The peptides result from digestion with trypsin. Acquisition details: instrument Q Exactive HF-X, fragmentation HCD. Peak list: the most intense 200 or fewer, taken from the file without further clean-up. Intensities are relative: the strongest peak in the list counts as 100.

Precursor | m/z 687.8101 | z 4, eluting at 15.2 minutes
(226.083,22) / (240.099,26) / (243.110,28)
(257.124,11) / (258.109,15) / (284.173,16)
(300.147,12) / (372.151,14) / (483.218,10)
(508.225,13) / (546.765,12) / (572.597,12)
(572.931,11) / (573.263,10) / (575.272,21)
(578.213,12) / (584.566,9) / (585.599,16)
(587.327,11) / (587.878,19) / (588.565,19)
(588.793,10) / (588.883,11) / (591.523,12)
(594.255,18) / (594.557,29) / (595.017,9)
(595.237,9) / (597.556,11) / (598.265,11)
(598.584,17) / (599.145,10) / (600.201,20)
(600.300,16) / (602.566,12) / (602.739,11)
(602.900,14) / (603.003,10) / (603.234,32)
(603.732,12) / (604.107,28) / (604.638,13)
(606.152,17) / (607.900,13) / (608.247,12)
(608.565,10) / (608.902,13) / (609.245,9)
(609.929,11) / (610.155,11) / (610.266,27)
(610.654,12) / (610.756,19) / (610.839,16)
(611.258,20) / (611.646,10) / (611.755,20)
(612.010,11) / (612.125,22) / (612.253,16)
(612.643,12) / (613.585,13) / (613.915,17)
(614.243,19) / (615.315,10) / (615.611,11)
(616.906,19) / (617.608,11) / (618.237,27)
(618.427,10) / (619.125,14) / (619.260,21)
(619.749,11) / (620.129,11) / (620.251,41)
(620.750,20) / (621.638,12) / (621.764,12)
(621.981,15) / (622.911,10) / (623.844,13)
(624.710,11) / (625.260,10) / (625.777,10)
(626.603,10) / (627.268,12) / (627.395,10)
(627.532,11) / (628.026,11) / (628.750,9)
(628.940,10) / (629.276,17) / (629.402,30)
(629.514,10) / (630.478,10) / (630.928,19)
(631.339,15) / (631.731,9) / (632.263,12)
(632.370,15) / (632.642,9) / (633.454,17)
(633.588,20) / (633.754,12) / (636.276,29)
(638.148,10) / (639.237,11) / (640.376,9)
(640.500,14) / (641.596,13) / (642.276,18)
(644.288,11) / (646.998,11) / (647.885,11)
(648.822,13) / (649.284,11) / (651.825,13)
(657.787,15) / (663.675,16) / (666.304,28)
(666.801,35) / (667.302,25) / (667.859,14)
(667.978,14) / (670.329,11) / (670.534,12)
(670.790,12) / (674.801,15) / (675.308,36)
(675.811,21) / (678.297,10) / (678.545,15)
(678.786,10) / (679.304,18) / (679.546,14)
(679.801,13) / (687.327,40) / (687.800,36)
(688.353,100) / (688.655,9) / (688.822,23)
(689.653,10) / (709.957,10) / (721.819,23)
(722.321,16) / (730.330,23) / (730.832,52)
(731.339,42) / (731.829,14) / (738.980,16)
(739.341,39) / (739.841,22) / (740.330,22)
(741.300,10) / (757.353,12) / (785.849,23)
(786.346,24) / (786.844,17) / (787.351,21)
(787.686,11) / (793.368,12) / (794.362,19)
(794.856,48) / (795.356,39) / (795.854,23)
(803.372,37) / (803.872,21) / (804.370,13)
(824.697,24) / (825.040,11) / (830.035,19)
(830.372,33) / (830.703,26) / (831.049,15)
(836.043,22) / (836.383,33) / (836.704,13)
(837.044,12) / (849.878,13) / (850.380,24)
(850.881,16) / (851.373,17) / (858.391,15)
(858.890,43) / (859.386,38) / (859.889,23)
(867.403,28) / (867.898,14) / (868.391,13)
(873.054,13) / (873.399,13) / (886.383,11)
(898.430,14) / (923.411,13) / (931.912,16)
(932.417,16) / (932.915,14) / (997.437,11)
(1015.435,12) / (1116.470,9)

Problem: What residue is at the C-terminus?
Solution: K, lysine.

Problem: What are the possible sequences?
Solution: NQEKEQEEQQQQEGHNNKEEHK (confidence 0.99)

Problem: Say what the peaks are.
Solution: 284.17: y2, 898.43: y7, 300.15: y7³⁺, 546.77: y9²⁺, 675.31: y11²⁺, 739.34: y12²⁺, 803.37: y13²⁺, 867.40: y14²⁺, 931.91: y15²⁺, 836.04: y20³⁺, 243.11: b2, 372.15: b3, 757.35: b6, 886.38: b7, 1015.44: b8, 508.23: b8²⁺, 636.28: b10²⁺, 617.61: b15³⁺, 666.30: y11-H2O²⁺, 666.80: y11-NH3²⁺, 730.33: y12-H2O²⁺, 730.83: y12-NH3²⁺, 794.36: y13-H2O²⁺, 794.86: y13-NH3²⁺, 858.39: y14-H2O²⁺, 858.89: y14-NH3²⁺, 923.41: y15-NH3²⁺, 1116.47: y18-NH3²⁺, 226.08: b2-NH3, 483.22: b4-NH3, 740.33: b6-NH3, 997.44: b8-H2O, 627.27: b10-H2O²⁺, 667.30: y11-NH3²⁺ 13C, 675.81: y11²⁺ 13C, 731.34: y12-NH3²⁺ 13C, 739.84: y12²⁺ 13C, 795.36: y13-NH3²⁺ 13C, 795.85: y13-NH3²⁺ 13C2, 803.87: y13²⁺ 13C, 804.37: y13²⁺ 13C2, 836.38: y20³⁺ 13C, 859.39: y14-NH3²⁺ 13C, 859.89: y14-NH3²⁺ 13C2, 867.90: y14²⁺ 13C, 932.42: y15²⁺ 13C, 932.92: y15²⁺ 13C2